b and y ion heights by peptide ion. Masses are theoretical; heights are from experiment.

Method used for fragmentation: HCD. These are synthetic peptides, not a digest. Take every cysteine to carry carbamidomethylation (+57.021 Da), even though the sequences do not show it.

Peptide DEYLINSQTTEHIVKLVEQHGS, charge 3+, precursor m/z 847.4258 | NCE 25
(245.077,36.0) = b(2)
(408.140,75.5) = b(3)
(521.224,56.7) = b(4)
(634.308,13.0) = b(5)
(688.370,4.5) = y(12)^2
(738.894,9.1) = y(13)^2
(789.418,15.4) = y(14)^2
(822.399,6.0) = b(14)^2
(835.383,8.0) = b(7)
(853.447,11.5) = y(15)^2
(896.963,28.8) = y(16)^2
(897.479,28.2) = y(8)
(953.984,100.0) = y(17)^2
(1010.527,92.1) = y(18)^2
(1067.069,30.4) = y(19)^2
(1148.600,14.0) = y(20)^2

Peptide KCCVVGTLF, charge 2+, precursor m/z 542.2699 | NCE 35
(166.086,100.0) = y(1)
(274.620,1.6) = b(4)^2
(279.170,34.8) = y(2)
(289.133,4.0) = b(2)
(324.154,7.9) = b(5)^2
(352.665,3.7) = b(6)^2
(403.188,5.5) = b(7)^2
(437.239,6.4) = y(4)
(449.164,3.0) = b(3)
(536.308,0.9) = y(5)
(548.232,17.9) = b(4)
(647.300,17.0) = b(5)
(704.322,10.2) = b(6)
(805.370,24.9) = b(7)
(918.454,8.9) = b(8)

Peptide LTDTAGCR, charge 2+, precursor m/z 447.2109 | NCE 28
(175.119,11.4) = y(1)
(215.139,30.9) = b(2)
(392.171,23.2) = y(3)
(463.208,13.5) = y(4)
(564.256,29.4) = y(5)
(679.283,100.0) = y(6)
(780.331,57.6) = y(7)

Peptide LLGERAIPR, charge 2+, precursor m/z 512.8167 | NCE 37
(175.119,100.0) = y(1)
(227.175,39.8) = b(2)
(272.172,82.5) = y(2)
(284.197,9.9) = b(3)
(306.701,66.8) = y(5)^2
(371.222,6.3) = y(6)^2
(385.256,21.9) = y(3)
(399.733,29.4) = y(7)^2
(425.761,3.0) = b(8)^2
(456.293,84.2) = y(4)
(569.341,37.3) = b(5)
(612.394,33.4) = y(5)
(640.378,54.7) = b(6)
(753.462,88.5) = b(7)
(798.458,8.5) = y(7)
(850.515,16.3) = b(8)
(911.542,4.2) = y(8)

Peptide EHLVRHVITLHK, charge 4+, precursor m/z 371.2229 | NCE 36
(147.113,33.6) = y(1)
(249.655,3.6) = y(4)^2
(267.109,45.6) = b(2)
(284.172,100.0) = y(2)
(380.193,20.8) = b(3)
(386.714,30.1) = b(6)^2
(397.256,20.4) = y(3)
(436.248,4.2) = b(7)^2
(498.303,35.8) = y(4)
(611.388,5.7) = y(5)
(635.362,43.2) = b(5)
(772.421,36.3) = b(6)

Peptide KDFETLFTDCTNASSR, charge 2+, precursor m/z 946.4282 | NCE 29
(175.119,13.3) = y(1)
(244.129,14.8) = b(2)
(349.183,5.8) = y(3)
(391.198,7.4) = b(3)
(520.240,12.6) = b(4)
(534.263,4.6) = y(5)
(621.288,11.7) = b(5)
(635.311,5.0) = y(6)
(734.372,34.5) = b(6)
(795.341,40.5) = y(7)
(881.440,16.4) = b(7)
(910.368,32.2) = y(8)
(982.488,3.8) = b(8)
(1011.416,77.9) = y(9)
(1097.515,6.8) = b(9)
(1158.484,100.0) = y(10)
(1271.568,38.6) = y(11)
(1372.616,47.0) = y(12)
(1501.659,13.3) = y(13)
(1648.727,11.7) = y(14)
(1763.754,12.0) = y(15)

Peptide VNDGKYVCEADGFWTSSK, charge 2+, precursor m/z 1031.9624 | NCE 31
(147.113,17.0) = y(1)
(214.119,20.5) = b(2)
(234.145,28.9) = y(2)
(321.177,64.2) = y(3)
(329.146,25.7) = b(3)
(386.167,19.1) = b(4)
(422.225,70.0) = y(4)
(514.262,44.5) = b(5)
(608.304,84.1) = y(5)
(677.325,87.7) = b(6)
(755.372,13.6) = y(6)
(776.394,57.3) = b(7)
(812.394,95.7) = y(7)
(839.383,16.0) = y(14)^2
(867.893,32.2) = y(15)^2
(925.407,21.0) = y(16)^2
(927.421,35.2) = y(8)
(936.424,7.6) = b(8)
(982.428,13.9) = y(17)^2
(998.458,37.4) = y(9)
(1127.500,36.6) = y(10)
(1136.504,7.8) = b(10)
(1251.531,24.0) = b(11)
(1287.531,100.0) = y(11)
(1308.552,5.5) = b(12)
(1386.599,60.2) = y(12)
(1455.621,12.1) = b(13)
(1549.663,57.3) = y(13)

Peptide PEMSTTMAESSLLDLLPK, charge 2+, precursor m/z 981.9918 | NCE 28
(147.113,2.7) = y(1)
(227.103,49.2) = b(2)
(244.166,100.0) = y(2)
(357.250,22.3) = y(3)
(358.143,30.5) = b(3)
(445.175,16.6) = b(4)
(470.334,17.2) = y(4)
(546.223,10.1) = b(5)
(585.361,15.4) = y(5)
(647.271,14.8) = b(6)
(698.445,9.2) = y(6)
(778.311,13.5) = b(7)
(811.529,8.4) = y(7)
(849.348,12.0) = b(8)
(868.944,2.3) = y(16)^2
(898.561,10.9) = y(8)
(978.391,14.8) = b(9)
(985.593,30.3) = y(9)
(1065.423,5.5) = b(10)
(1114.635,36.6) = y(10)
(1152.455,2.3) = b(11)
(1185.672,56.6) = y(11)
(1316.713,33.7) = y(12)
(1378.623,2.7) = b(13)
(1417.761,27.9) = y(13)
(1493.650,10.4) = b(14)
(1518.808,12.3) = y(14)
(1605.840,14.8) = y(15)
(1719.818,5.7) = b(16)
(1736.881,5.2) = y(16)

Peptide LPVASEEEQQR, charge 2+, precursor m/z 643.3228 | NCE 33
(175.119,24.2) = y(1)
(211.144,31.7) = b(2)
(303.178,4.7) = y(2)
(310.213,10.0) = b(3)
(381.250,6.0) = b(4)
(431.236,4.6) = y(3)
(560.279,11.9) = y(4)
(586.781,53.3) = y(10)^2
(689.321,18.1) = y(5)
(818.364,19.8) = y(6)
(905.396,63.1) = y(7)
(976.433,100.0) = y(8)
(1075.501,49.4) = y(9)
(1172.554,12.9) = y(10)

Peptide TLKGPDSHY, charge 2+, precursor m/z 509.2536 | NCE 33
(182.081,20.3) = y(1)
(215.139,14.8) = b(2)
(309.630,2.1) = y(5)^2
(319.140,20.8) = y(2)
(343.234,2.0) = b(3)
(400.255,6.7) = b(4)
(402.188,60.6) = y(7)^2
(406.172,24.0) = y(3)
(418.717,7.5) = b(8)^2
(458.730,8.2) = y(8)^2
(521.199,3.3) = y(4)
(612.335,7.8) = b(6)
(618.252,20.4) = y(5)
(675.273,100.0) = y(6)
(699.367,5.0) = b(7)
(803.368,65.1) = y(7)
(916.452,1.8) = y(8)